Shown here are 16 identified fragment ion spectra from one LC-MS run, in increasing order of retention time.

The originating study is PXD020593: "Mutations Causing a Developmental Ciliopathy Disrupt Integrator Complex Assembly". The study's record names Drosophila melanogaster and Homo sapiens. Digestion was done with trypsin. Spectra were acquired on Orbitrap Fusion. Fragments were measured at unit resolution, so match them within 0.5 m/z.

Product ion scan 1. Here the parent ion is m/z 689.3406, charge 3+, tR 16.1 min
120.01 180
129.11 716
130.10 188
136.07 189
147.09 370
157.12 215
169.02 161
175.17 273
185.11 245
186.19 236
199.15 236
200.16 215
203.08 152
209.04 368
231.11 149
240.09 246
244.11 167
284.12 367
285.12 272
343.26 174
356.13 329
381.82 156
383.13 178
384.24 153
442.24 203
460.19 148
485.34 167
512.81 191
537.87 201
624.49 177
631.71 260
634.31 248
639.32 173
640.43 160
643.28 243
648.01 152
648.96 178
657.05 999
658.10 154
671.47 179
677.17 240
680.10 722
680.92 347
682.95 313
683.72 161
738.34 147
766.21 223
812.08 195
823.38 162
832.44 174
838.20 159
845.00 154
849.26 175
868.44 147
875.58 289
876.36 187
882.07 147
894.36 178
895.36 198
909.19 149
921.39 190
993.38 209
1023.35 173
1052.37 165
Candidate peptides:
  AHFAQTGTSLTQVHNYYK	90%
Modified residues: none
Identified fragments:
| m/z | ion |
|---|---|
| 147.09 | y1 |
| 823.38 | y6 |
| 1052.37 | y8 |
| 677.17 | y11^2 |
| 209.04 | b2 |
| 356.13 | b3 |
| 129.11 | y1-H2O |
| 639.32 | b6-NH3 |
| 120.01 | Imm-F |
| 136.07 | Imm-Y |

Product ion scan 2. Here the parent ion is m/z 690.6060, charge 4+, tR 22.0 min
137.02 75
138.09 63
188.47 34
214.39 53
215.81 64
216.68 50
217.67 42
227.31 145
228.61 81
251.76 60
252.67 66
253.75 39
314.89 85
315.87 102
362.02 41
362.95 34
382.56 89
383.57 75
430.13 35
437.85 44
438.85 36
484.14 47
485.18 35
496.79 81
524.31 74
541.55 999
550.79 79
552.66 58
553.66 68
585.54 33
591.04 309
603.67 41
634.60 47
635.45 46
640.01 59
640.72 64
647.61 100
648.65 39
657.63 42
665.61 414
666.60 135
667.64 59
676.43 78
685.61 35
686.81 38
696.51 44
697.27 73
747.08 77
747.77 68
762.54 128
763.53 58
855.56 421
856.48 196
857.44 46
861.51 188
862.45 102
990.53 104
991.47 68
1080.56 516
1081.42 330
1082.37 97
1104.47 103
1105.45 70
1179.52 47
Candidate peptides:
  LHGEIDPVENYTIVVPQPTHQSSAK	99%
Modified residues: none
Identified fragments:
| m/z | ion |
|---|---|
| 855.56 | y8 |
| 1080.56 | y10 |
| 640.01 | y12^2 |
| 696.51 | y13^2 |
| 747.08 | y14^2 |
| 591.04 | y16^3 |
| 665.61 | b6 |
| 762.54 | b7 |
| 861.51 | b8 |
| 990.53 | b9 |
| 1104.47 | b10 |
| 666.60 | b6 13C |
| 763.53 | b7 13C |
| 856.48 | y8 13C |
| 862.45 | b8 13C |
| 991.47 | b9 13C |
| 1081.42 | y10 13C |
| 1105.45 | b10 13C |

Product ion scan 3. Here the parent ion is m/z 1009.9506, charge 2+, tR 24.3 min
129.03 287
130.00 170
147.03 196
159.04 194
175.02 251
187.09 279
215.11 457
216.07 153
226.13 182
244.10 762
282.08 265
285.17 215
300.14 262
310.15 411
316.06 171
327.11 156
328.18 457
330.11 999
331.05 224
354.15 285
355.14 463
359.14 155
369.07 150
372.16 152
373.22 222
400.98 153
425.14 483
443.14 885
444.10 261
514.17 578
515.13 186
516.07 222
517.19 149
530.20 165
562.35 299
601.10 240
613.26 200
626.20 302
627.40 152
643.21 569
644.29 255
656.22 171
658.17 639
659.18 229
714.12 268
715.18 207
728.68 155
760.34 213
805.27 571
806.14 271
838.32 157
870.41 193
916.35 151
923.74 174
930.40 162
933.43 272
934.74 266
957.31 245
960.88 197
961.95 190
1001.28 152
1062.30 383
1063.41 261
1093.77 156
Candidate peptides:
  [Acetyl]-ATLDAEANEEQFGNDQPK	99%
Modified residues: acetylation on the N-terminus
Identified fragments:
| m/z | ion |
|---|---|
| 147.03 | y1 |
| 244.10 | y2 |
| 372.16 | y3 |
| 601.10 | y5 |
| 658.17 | y6 |
| 805.27 | y7 |
| 933.43 | y8 |
| 1062.30 | y9 |
| 215.11 | b2 |
| 328.18 | b3 |
| 443.14 | b4 |
| 514.17 | b5 |
| 643.21 | b6 |
| 714.12 | b7 |
| 957.31 | b9 |
| 129.03 | y1-H2O |
| 226.13 | y2-H2O |
| 354.15 | y3-H2O |
| 916.35 | y8-NH3 |
| 310.15 | b3-H2O |
| 425.14 | b4-H2O |
| 187.09 | a2 |
| 300.14 | a3 |
| 444.10 | b4 13C |
| 515.13 | b5 13C |
| 644.29 | b6 13C |
| 659.18 | y6 13C |
| 806.14 | y7 13C |
| 1063.41 | y9 13C |

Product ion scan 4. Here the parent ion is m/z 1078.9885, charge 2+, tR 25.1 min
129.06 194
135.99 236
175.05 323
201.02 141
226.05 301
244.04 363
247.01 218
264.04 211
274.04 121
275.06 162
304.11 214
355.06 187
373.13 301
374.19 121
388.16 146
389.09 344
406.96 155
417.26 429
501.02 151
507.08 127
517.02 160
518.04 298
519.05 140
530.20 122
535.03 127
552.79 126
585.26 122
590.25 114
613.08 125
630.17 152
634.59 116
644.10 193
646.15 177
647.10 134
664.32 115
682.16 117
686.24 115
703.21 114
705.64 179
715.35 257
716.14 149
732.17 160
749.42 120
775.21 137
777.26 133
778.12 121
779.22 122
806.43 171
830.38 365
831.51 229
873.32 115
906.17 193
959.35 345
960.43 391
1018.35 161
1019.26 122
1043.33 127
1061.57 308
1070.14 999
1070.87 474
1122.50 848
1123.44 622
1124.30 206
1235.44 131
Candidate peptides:
  QYNEEGSNIYEDANILER	99%
Modified residues: none
Identified fragments:
| m/z | ion |
|---|---|
| 175.05 | y1 |
| 304.11 | y2 |
| 417.26 | y3 |
| 530.20 | y4 |
| 715.35 | y6 |
| 830.38 | y7 |
| 959.35 | y8 |
| 1122.50 | y9 |
| 1235.44 | y10 |
| 535.03 | b4 |
| 664.32 | b5 |
| 274.04 | b2-H2O |
| 275.06 | b2-NH3 |
| 388.16 | b3-H2O |
| 389.09 | b3-NH3 |
| 518.04 | b4-NH3 |
| 646.15 | b5-H2O |
| 703.21 | b6-H2O |
| 1018.35 | b9-NH3 |
| 264.04 | a2 |
| 507.08 | a4 |
| 1070.14 | prec-H2O^2 |
| 1070.87 | prec-NH3^2 |
| 135.99 | Imm-Y |
| 519.05 | b4-NH3 13C |
| 831.51 | y7 13C |
| 1019.26 | b9-NH3 13C |
| 1123.44 | y9 13C |

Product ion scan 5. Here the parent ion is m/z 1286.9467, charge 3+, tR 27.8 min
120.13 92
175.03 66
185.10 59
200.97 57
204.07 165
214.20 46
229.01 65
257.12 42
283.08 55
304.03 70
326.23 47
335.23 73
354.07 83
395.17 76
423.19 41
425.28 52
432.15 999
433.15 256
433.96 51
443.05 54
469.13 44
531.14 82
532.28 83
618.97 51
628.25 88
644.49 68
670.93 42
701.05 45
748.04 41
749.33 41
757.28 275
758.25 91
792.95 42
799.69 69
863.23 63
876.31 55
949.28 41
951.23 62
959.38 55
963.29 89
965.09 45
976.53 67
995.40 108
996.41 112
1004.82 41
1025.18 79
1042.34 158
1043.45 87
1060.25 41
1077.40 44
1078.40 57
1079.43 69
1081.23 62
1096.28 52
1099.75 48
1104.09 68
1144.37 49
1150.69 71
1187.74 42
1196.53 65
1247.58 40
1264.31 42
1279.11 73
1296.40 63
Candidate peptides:
  AAAASAASRPSTPDITPSPLDTQENIFGESESEVPMGK	90%
Modified residues: none
Identified fragments:
| m/z | ion |
|---|---|
| 204.07 | y2 |
| 335.23 | y3 |
| 432.15 | y4 |
| 531.14 | y5 |
| 876.31 | y8 |
| 963.29 | y9 |
| 1296.40 | y12 |
| 214.20 | b3 |
| 443.05 | b6 |
| 757.28 | b9 |
| 1042.34 | b12 |
| 628.25 | b14^2 |
| 354.07 | b5-H2O |
| 120.13 | Imm-F |
| 433.15 | y4 13C |
| 758.25 | b9 13C |
| 1043.45 | b12 13C |

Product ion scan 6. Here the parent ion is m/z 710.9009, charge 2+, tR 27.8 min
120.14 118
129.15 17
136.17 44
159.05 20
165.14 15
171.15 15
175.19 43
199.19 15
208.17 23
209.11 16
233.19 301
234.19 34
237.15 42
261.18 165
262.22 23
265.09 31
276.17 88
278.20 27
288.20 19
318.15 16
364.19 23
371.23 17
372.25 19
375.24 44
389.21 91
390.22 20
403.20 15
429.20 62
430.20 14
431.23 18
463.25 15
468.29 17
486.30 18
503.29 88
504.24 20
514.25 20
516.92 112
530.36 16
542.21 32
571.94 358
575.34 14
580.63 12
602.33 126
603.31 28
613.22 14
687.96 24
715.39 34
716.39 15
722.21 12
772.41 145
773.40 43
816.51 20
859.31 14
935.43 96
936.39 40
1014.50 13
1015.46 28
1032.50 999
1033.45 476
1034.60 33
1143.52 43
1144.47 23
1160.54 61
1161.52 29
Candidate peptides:
  LFQPYGLVQSIR	99%
Modified residues: none
Identified fragments:
| m/z | ion |
|---|---|
| 175.19 | y1 |
| 288.20 | y2 |
| 375.24 | y3 |
| 503.29 | y4 |
| 602.33 | y5 |
| 715.39 | y6 |
| 772.41 | y7 |
| 935.43 | y8 |
| 1032.50 | y9 |
| 516.92 | y9^2 |
| 1160.54 | y10 |
| 261.18 | b2 |
| 389.21 | b3 |
| 1015.46 | y9-NH3 |
| 1143.52 | y10-NH3 |
| 571.94 | y10-H2O^2 |
| 233.19 | a2 |
| 120.14 | Imm-F |
| 136.17 | Imm-Y |
| 390.22 | b3 13C |
| 504.24 | y4 13C |
| 603.31 | y5 13C |
| 716.39 | y6 13C |
| 773.40 | y7 13C |
| 936.39 | y8 13C |
| 1033.45 | y9 13C |
| 1144.47 | y10-NH3 13C |
| 1161.52 | y10 13C |

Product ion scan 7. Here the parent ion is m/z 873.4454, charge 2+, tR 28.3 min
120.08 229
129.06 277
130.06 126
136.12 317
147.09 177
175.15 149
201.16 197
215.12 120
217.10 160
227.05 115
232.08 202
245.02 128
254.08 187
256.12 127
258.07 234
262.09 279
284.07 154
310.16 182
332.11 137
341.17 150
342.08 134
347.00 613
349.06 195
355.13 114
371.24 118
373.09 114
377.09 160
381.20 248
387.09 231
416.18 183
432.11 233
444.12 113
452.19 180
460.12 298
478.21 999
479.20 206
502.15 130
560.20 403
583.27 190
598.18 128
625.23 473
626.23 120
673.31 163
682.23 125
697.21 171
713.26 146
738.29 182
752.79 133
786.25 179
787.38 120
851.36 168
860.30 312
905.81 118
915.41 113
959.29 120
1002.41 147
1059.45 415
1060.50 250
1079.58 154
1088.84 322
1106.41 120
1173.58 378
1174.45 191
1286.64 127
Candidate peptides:
  AC[Carbamidomethyl]DILNGSELLGSQLR	99%
Modified residues: carbamidomethylation on C2
Identified fragments:
| m/z | ion |
|---|---|
| 175.15 | y1 |
| 416.18 | y3 |
| 560.20 | y5 |
| 673.31 | y6 |
| 915.41 | y8 |
| 1002.41 | y9 |
| 1059.45 | y10 |
| 1173.58 | y11 |
| 1286.64 | y12 |
| 232.08 | b2 |
| 347.00 | b3 |
| 460.12 | b4 |
| 432.11 | a4 |
| 1060.50 | y10 13C |
| 1174.45 | y11 13C |

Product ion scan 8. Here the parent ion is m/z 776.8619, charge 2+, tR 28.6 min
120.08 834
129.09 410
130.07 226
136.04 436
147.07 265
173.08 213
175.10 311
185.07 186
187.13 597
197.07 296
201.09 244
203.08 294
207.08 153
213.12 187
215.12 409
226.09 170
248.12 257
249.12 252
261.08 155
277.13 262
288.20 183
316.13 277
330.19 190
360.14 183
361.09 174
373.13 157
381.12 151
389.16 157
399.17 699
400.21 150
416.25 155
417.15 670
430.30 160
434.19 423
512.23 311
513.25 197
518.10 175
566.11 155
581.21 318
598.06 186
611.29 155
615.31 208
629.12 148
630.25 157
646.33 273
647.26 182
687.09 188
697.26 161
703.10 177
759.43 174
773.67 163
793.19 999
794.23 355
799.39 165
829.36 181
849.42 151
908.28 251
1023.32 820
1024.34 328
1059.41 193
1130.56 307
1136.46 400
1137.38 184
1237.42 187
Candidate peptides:
  SDITIDDPDFWTK	99%
Modified residues: none
Identified fragments:
| m/z | ion |
|---|---|
| 147.07 | y1 |
| 248.12 | y2 |
| 434.19 | y3 |
| 581.21 | y4 |
| 793.19 | y6 |
| 908.28 | y7 |
| 1023.32 | y8 |
| 1136.46 | y9 |
| 1237.42 | y10 |
| 203.08 | b2 |
| 316.13 | b3 |
| 417.15 | b4 |
| 129.09 | y1-H2O |
| 416.25 | y3-H2O |
| 185.07 | b2-H2O |
| 399.17 | b4-H2O |
| 175.10 | a2 |
| 288.20 | a3 |
| 389.16 | a4 |
| 829.36 | a8 |
| 512.23 | b5-H2O or y8^2 |
| 120.08 | Imm-F |
| 400.21 | b4-H2O 13C |
| 794.23 | y6 13C |
| 1024.34 | y8 13C |
| 1137.38 | y9 13C |

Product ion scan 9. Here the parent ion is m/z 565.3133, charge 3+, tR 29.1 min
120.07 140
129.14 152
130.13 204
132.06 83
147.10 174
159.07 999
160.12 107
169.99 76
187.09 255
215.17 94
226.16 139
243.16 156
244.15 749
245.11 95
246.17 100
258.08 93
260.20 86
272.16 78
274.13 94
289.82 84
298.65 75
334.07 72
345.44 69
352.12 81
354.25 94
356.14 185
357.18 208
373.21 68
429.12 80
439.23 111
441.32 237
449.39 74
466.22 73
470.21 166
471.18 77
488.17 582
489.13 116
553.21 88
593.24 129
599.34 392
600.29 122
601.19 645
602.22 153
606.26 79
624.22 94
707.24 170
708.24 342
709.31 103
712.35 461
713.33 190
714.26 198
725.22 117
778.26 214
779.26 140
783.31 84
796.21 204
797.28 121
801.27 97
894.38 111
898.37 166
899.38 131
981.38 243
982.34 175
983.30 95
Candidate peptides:
  TLHNSATAWLELLPK	99%
Modified residues: none
Identified fragments:
| m/z | ion |
|---|---|
| 147.10 | y1 |
| 244.15 | y2 |
| 357.18 | y3 |
| 470.21 | y4 |
| 599.34 | y5 |
| 712.35 | y6 |
| 898.37 | y7 |
| 215.17 | b2 |
| 352.12 | b3 |
| 466.22 | b4 |
| 553.21 | b5 |
| 624.22 | b6 |
| 725.22 | b7 |
| 796.21 | b8 |
| 226.16 | y2-H2O |
| 334.07 | b3-H2O |
| 354.25 | b7-H2O^2 |
| 187.09 | a2 |
| 159.07 | Imm-W |
| 600.29 | y5 13C |
| 713.33 | y6 13C |
| 797.28 | b8 13C |

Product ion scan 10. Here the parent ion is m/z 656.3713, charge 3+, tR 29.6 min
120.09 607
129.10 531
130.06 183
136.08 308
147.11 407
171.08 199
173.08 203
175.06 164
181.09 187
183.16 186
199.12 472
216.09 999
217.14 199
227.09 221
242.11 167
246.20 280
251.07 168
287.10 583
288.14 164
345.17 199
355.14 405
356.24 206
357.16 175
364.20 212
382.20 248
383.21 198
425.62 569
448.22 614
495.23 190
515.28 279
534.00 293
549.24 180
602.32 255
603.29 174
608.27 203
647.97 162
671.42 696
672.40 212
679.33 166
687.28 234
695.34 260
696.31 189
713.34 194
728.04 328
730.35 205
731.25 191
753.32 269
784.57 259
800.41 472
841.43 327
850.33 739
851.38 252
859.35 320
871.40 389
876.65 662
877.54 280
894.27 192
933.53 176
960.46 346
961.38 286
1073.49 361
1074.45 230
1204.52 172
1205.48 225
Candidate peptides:
  TNALLLHMLTEQSGLVVK	99%
Modified residues: none
Identified fragments:
| m/z | ion |
|---|---|
| 147.11 | y1 |
| 246.20 | y2 |
| 345.17 | y3 |
| 173.08 | y3^2 |
| 515.28 | y5 |
| 602.32 | y6 |
| 730.35 | y7 |
| 859.35 | y8 |
| 960.46 | y9 |
| 1073.49 | y10 |
| 1204.52 | y11 |
| 671.42 | y12^2 |
| 728.04 | y13^2 |
| 784.57 | y14^2 |
| 841.43 | y15^2 |
| 876.65 | y16^2 |
| 933.53 | y17^2 |
| 216.09 | b2 |
| 287.10 | b3 |
| 129.10 | y1-H2O |
| 713.34 | y7-NH3 |
| 608.27 | b6-H2O |
| 382.20 | b4-H2O or b7^2 |
| 448.22 | y12^3 or b8^2 |
| 495.23 | b5-H2O or b9-H2O^2 |
| 1074.45 | y10 13C |

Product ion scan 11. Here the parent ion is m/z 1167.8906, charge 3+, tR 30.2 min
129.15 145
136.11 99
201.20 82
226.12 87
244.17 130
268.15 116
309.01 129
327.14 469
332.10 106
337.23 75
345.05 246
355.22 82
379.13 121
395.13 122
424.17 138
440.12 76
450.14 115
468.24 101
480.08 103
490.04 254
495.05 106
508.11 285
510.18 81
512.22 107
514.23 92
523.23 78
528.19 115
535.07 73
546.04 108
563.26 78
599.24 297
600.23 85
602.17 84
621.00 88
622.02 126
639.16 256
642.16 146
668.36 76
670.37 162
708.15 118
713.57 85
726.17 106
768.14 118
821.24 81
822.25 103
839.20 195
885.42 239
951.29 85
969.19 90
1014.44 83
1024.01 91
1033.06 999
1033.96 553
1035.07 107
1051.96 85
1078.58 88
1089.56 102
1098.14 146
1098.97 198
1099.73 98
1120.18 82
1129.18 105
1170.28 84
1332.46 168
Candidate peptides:
  ESQYMEAPVASLMPPAELMSPQTQPADETKPK	90%
Modified residues: none
Identified fragments:
| m/z | ion |
|---|---|
| 244.17 | y2 |
| 602.17 | y5 |
| 885.42 | y8 |
| 670.37 | y12^2 |
| 1033.06 | y19^2 |
| 1098.97 | y20^2 |
| 345.05 | b3 |
| 508.11 | b4 |
| 639.16 | b5 |
| 768.14 | b6 |
| 839.20 | b7 |
| 226.12 | y2-H2O |
| 327.14 | b3-H2O |
| 490.04 | b4-H2O |
| 821.24 | b7-H2O |
| 822.25 | b7-NH3 |
| 136.11 | Imm-Y |

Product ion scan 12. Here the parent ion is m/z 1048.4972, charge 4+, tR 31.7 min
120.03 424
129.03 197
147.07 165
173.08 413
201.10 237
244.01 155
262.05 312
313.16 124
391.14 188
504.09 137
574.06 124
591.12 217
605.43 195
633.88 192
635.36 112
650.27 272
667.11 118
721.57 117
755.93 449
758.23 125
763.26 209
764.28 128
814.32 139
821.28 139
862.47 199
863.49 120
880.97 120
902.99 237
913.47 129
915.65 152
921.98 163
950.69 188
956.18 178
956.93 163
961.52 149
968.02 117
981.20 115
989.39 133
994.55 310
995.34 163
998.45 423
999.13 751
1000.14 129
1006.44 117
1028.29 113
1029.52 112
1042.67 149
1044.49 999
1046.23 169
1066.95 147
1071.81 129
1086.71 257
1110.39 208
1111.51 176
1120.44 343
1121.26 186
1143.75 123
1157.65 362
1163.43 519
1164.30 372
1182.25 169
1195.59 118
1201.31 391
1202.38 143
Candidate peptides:
  SLFNEIETLYDERHDQEDDAMEPFGPHLVLPYKDK	90%
Modified residues: none
Identified fragments:
| m/z | ion |
|---|---|
| 147.07 | y1 |
| 262.05 | y2 |
| 650.27 | y5 |
| 763.26 | y6 |
| 862.47 | y7 |
| 605.43 | y10^2 |
| 633.88 | y11^2 |
| 755.93 | y13^2 |
| 994.55 | y25^3 |
| 1086.71 | y27^3 |
| 1120.44 | y28^3 |
| 1163.43 | y29^3 |
| 201.10 | b2 |
| 591.12 | b5 |
| 1143.75 | b29^3 |
| 129.03 | y1-H2O |
| 244.01 | y2-H2O |
| 173.08 | a2 |
| 120.03 | Imm-F |
| 764.28 | y6 13C |
| 863.49 | y7 13C |

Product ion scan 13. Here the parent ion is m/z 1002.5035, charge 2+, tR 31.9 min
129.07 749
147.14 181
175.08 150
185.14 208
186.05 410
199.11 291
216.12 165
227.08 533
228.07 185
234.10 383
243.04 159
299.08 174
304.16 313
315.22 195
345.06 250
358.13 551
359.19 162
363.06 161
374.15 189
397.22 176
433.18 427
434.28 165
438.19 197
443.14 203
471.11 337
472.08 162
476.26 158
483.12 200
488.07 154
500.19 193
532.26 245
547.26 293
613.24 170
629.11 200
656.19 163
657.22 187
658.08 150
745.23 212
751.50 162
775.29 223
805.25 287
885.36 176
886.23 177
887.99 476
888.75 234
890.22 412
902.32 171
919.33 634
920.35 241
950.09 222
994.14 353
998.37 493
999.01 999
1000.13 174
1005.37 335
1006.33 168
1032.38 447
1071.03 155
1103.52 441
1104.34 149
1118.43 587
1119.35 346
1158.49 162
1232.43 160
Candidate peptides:
  KTPEMLWLDDLDALESK	99%
Modified residues: none
Identified fragments:
| m/z | ion |
|---|---|
| 147.14 | y1 |
| 234.10 | y2 |
| 363.06 | y3 |
| 476.26 | y4 |
| 547.26 | y5 |
| 775.29 | y7 |
| 890.22 | y8 |
| 1005.37 | y9 |
| 1118.43 | y10 |
| 887.99 | y15^2 |
| 886.23 | b7 |
| 500.19 | b8^2 |
| 129.07 | y1-H2O |
| 216.12 | y2-H2O |
| 345.06 | y3-H2O |
| 438.19 | b4-H2O |
| 299.08 | a3 |
| 1006.33 | y9 13C |
| 1119.35 | y10 13C |

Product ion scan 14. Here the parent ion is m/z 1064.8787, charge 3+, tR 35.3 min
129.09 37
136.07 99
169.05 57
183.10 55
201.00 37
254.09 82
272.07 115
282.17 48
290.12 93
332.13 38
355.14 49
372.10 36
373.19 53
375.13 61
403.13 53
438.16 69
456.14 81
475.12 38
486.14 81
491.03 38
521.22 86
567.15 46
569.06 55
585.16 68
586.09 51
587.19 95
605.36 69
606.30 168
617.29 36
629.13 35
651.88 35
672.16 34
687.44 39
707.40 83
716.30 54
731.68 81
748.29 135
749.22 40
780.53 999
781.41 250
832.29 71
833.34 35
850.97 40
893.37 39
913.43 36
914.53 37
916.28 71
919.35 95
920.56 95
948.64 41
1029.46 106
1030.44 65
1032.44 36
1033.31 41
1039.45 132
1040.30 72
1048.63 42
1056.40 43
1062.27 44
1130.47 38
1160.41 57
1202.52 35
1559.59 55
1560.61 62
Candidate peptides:
  MSAITTPGTSIEYPAIPPYYPIMLVHMAK	90%
Modified residues: none
Identified fragments:
| m/z | ion |
|---|---|
| 486.14 | y4 |
| 585.16 | y5 |
| 1039.45 | y9 |
| 1202.52 | y10 |
| 731.68 | y12^2 |
| 1559.59 | y13 |
| 780.53 | y13^2 |
| 290.12 | b3 |
| 403.13 | b4 |
| 605.36 | b6 |
| 914.53 | b18^2 |
| 129.09 | y1-H2O |
| 332.13 | y3-NH3 |
| 567.15 | y5-H2O |
| 272.07 | b3-H2O |
| 587.19 | b6-H2O |
| 716.30 | b14-H2O^2 |
| 375.13 | a4 |
| 919.35 | a10 |
| 1032.44 | a11 |
| 136.07 | Imm-Y |
| 1040.30 | y9 13C |
| 1560.61 | y13 13C |

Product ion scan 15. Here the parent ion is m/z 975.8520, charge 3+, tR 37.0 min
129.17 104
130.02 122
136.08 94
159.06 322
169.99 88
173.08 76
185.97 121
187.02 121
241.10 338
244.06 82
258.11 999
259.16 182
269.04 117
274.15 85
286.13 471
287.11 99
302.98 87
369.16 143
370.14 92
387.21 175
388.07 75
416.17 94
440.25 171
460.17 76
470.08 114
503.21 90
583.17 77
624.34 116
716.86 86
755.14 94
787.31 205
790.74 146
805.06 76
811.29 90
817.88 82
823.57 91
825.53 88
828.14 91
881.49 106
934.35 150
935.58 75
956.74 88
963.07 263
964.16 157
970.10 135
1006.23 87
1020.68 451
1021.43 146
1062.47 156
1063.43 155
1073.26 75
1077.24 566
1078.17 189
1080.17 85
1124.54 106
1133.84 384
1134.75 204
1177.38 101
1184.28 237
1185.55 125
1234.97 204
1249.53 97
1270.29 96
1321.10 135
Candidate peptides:
  WVTATTLLDYDTIAIADKFGNLSIQR	99%
Modified residues: none
Identified fragments:
| m/z | ion |
|---|---|
| 302.98 | y2 |
| 416.17 | y3 |
| 503.21 | y4 |
| 787.31 | y7 |
| 934.35 | y8 |
| 1062.47 | y9 |
| 1177.38 | y10 |
| 716.86 | y13^2 |
| 881.49 | y16^2 |
| 963.07 | y17^2 |
| 1020.68 | y18^2 |
| 1077.24 | y19^2 |
| 1133.84 | y20^2 |
| 1184.28 | y21^2 |
| 1234.97 | y22^2 |
| 1270.29 | y23^2 |
| 1321.10 | y24^2 |
| 286.13 | b2 |
| 369.16 | b3-H2O |
| 258.11 | a2 |
| 387.21 | b3 or b7^2 |
| 823.57 | y22^3 or y15^2 |
| 970.10 | prec-H2O^3 |
| 136.08 | Imm-Y |
| 159.06 | Imm-W |

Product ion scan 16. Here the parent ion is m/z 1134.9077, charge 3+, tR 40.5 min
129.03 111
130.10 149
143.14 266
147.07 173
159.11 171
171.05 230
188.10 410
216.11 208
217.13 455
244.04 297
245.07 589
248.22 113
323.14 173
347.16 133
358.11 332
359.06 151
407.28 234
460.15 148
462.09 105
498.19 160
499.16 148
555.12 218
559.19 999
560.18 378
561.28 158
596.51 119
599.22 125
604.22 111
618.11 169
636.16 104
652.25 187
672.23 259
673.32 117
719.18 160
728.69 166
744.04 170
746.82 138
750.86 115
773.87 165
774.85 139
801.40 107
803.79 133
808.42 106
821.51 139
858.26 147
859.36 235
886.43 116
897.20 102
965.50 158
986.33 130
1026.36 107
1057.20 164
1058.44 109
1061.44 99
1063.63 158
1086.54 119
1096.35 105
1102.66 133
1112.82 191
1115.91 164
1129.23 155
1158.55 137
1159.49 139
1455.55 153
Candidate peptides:
  NTPFLYDLVM[Oxidation]THALEWPSLTAQWLPDVTK	99%
Modified residues: oxidation on M10
Identified fragments:
| m/z | ion |
|---|---|
| 147.07 | y1 |
| 248.22 | y2 |
| 347.16 | y3 |
| 462.09 | y4 |
| 559.19 | y5 |
| 672.23 | y6 |
| 858.26 | y7 |
| 986.33 | y8 |
| 1158.55 | y10 |
| 1455.55 | y13 |
| 821.51 | y14^2 |
| 886.43 | y15^2 |
| 216.11 | b2 |
| 460.15 | b4 |
| 129.03 | y1-H2O |
| 555.12 | b5-H2O |
| 719.18 | b6-NH3 |
| 965.50 | b16-H2O^2 |
| 188.10 | a2 |
| 159.11 | Imm-W |
| 560.18 | y5 13C |
| 673.32 | y6 13C |